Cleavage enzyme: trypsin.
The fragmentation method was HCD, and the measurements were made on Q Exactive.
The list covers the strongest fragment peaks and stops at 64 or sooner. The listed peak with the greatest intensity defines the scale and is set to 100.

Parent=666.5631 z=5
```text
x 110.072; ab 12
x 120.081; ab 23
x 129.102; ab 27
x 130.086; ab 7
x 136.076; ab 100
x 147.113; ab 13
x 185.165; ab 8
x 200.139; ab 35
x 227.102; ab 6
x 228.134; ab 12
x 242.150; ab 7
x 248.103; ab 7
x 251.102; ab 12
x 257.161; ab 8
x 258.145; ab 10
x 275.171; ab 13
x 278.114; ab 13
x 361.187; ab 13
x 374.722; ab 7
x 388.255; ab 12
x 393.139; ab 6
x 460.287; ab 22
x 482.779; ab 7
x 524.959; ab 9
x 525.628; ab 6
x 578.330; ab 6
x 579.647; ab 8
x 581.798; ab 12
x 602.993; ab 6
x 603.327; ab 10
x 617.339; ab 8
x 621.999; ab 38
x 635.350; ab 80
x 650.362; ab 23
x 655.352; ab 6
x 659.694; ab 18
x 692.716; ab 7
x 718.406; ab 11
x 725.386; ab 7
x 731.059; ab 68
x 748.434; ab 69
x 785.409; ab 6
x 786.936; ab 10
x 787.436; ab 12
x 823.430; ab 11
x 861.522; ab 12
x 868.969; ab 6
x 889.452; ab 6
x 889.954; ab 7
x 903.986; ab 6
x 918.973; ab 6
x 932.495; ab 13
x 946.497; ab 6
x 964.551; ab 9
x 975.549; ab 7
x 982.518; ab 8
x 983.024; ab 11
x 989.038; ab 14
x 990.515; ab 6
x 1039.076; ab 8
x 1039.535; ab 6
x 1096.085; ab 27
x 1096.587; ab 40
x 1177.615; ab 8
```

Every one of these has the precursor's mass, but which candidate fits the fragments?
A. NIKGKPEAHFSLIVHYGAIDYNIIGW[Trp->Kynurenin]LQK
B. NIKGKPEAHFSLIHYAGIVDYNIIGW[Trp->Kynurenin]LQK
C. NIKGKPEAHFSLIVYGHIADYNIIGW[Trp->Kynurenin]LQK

Candidate B: NIKGKPEAHFSLIHYAGIVDYNIIGW[Trp->Kynurenin]LQK. Matched fragment ions of the b and y series: 18 for A, 24 for B and 18 for C.

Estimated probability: 90%
Identified fragments:
* 110.07 = imm. H
* 120.08 = imm. F
* 129.10 = y1-H2O
* 130.09 = y1-NH3
* 136.08 = imm. Y
* 147.11 = y1
* 200.14 = a2
* 227.10 = int. PE
* 228.13 = b2
* 242.15 = int. LQ
* 248.10 = int. GW[Trp->Kynurenin]
* 257.16 = y2-H2O
* 258.15 = y2-NH3
* 275.17 = y2
* 278.11 = int. YN
* 361.19 = int. IGW[Trp->Kynurenin]
* 374.72 = y6^2
* 388.26 = y3
* 393.14 = int. DYN
* 524.96 = b14^3
* 578.33 = y4
* 602.99 = b16^3
* 603.33 = b16^3 13C
* 622.00 = b17^3
* 635.35 = y5
* 659.69 = b18^3
* 692.72 = b19^3
* 718.41 = b13^2
* 731.06 = b20^3
* 748.43 = y6
* 785.41 = b21^3
* 786.94 = b14^2
* 787.44 = b14^2 13C
* 823.43 = b22^3
* 861.52 = y7
* 903.99 = b16^2
* 932.50 = b17^2
* 989.04 = b18^2
* 1096.09 = b20^2
* 1096.59 = b20^2 13C
* 1177.62 = b21^2